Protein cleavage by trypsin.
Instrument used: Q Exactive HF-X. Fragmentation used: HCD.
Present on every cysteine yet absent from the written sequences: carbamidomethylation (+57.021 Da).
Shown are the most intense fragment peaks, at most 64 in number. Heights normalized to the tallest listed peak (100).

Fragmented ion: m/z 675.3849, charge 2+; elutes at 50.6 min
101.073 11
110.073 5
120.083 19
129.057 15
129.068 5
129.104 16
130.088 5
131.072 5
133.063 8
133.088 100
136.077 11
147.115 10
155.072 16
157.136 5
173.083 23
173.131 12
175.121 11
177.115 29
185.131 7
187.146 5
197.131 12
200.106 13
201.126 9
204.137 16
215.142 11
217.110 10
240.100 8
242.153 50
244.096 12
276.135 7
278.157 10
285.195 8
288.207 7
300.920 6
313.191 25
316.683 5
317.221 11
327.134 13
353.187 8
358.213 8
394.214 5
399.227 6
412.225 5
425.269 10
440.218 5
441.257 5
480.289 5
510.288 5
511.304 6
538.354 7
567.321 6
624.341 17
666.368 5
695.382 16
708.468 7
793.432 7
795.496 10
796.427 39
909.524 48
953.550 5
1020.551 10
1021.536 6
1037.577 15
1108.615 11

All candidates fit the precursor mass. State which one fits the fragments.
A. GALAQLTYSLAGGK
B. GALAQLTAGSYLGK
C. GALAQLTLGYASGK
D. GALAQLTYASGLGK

Candidate B.

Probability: 0.99
Peak assignments: 147.115 [y(1)]; 204.137 [y(2)]; 317.221 [y(3)]; 480.289 [y(4)]; 567.321 [y(5)]; 624.341 [y(6)]; 695.382 [y(7)]; 796.427 [y(8)]; 909.524 [y(9)]; 1037.577 [y(10)]; 1108.615 [y(11)]; 129.068 [b(2)]; 242.153 [b(3)]; 313.191 [b(4)]; 129.104 [y(1)-H2O]; 130.088 [y(1)-NH3]; 1020.551 [y(10)-NH3]; 510.288 [y(10)-H2O++]; 101.073 [a(2)]; 285.195 [a(4)]; 136.077 [immonium Y]